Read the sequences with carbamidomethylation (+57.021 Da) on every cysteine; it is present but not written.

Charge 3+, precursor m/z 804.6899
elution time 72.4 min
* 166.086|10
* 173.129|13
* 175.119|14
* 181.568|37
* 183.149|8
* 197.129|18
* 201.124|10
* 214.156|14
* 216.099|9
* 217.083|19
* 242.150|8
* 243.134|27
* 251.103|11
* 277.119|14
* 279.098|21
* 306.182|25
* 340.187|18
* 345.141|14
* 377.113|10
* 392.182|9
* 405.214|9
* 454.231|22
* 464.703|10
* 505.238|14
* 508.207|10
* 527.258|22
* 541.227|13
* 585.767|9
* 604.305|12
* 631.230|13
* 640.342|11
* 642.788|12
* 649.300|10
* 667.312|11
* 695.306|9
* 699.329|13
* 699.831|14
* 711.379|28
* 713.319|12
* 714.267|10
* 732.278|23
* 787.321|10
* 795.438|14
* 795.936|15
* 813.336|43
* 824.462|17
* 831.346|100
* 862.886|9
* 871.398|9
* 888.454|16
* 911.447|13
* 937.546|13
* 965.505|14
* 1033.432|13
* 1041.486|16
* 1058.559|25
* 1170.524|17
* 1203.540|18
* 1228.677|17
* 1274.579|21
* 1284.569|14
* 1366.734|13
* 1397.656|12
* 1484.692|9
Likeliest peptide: CGFHETVPLENLSQEYCSEI
Posterior probability: 0.99
Error: +2.9 ppm | Bonds covered: 11 of 19 | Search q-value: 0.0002
Peak annotations: 508.207 = y4+, 631.230 = b5+, 732.278 = b6+, 831.346 = b7+, 464.703 = b8++, 1041.486 = b9+, 1170.524 = b10+, 585.767 = b10++, 1284.569 = b11+, 642.788 = b11++, 1397.656 = b12+, 699.329 = b12++, 1484.692 = b13+, 871.398 = b15++, 243.134 = y2-H2O+, 714.267 = b6-H2O+, 813.336 = b7-H2O+, 862.886 = b15-NH3++, 340.187 = internal PLE, 345.141 = internal SQE, 377.113 = internal CSE, 454.231 = internal PLEN, 699.831 = b12++ isotope

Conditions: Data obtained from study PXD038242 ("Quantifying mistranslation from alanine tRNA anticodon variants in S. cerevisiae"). Taxon: Saccharomyces cerevisiae. Sample conditions: material: cells; medium: medium lacking leucine and uracil. The sample was digested using trypsin. The mass spectrometer used was Orbitrap Eclipse, with HCD as the fragmentation method.